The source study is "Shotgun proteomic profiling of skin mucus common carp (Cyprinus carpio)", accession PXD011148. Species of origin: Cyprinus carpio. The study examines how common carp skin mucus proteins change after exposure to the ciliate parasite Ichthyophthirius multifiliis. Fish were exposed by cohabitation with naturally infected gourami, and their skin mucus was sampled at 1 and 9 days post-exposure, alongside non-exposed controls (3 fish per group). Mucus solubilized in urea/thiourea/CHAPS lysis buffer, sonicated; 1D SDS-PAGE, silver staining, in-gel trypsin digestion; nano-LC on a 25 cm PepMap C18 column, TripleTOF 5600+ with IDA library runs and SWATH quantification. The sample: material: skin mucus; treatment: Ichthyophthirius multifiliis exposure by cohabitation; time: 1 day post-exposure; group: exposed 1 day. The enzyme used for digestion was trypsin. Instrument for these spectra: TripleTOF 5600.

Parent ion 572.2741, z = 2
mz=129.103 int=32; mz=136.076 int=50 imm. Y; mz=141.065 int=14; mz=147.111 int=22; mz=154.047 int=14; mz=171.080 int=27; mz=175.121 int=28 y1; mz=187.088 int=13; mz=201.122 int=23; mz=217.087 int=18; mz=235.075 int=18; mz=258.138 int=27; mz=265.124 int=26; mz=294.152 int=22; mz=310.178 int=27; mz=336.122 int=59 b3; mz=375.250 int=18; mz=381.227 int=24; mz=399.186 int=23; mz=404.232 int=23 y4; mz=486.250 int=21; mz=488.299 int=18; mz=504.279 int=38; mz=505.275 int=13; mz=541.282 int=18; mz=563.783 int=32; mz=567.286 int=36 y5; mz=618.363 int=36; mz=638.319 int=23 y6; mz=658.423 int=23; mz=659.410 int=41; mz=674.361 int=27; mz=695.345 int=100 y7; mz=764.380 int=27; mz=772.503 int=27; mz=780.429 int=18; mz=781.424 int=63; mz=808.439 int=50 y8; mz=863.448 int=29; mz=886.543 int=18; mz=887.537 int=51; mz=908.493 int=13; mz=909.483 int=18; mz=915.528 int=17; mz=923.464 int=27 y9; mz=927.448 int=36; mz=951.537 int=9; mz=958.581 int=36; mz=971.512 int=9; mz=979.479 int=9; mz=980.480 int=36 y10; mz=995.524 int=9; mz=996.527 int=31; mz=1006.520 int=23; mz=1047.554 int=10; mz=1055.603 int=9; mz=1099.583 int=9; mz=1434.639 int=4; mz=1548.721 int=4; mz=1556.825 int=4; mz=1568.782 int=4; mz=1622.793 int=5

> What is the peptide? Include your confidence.
YGDLGAYASAR
Confidence in the match: very high

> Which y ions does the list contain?
y1, y4, y5, y6, y7, y8, y9 and y10.

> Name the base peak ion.
What appears at m/z 695.345 is y7, namely the last 7 residues (GAYASAR), charge 1+.

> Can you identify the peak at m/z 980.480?
The signal at m/z 980.480 corresponds to y10, namely the last 10 residues (GDLGAYASAR), charge 1+.

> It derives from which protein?
NADH dehydrogenase [ubiquinone] 1 beta subcomplex subunit 10 (ndufb10, A0A8C2HSJ9), residues 158 to 168; number of other genes with the same peptide: 4.